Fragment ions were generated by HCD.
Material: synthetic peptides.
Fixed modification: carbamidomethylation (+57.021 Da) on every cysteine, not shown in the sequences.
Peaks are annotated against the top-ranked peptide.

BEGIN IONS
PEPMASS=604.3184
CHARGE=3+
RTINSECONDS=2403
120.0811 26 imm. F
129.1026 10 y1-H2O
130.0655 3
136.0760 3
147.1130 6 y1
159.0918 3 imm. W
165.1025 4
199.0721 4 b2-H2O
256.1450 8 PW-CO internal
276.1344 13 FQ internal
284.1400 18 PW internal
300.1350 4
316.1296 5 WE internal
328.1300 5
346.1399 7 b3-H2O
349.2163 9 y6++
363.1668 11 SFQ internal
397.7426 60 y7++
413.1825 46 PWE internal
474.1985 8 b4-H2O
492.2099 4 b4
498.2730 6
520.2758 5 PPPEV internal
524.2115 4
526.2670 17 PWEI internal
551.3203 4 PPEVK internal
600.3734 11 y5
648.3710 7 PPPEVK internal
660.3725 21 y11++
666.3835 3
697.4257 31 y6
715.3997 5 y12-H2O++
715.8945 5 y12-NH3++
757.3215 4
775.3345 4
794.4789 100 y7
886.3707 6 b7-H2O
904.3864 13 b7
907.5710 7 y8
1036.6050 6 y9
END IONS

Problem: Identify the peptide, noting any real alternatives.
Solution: ESFQPWEIPPPEVKK [0.99]

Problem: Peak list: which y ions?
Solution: y1, y5, y6, y7, y8, y9 and y11.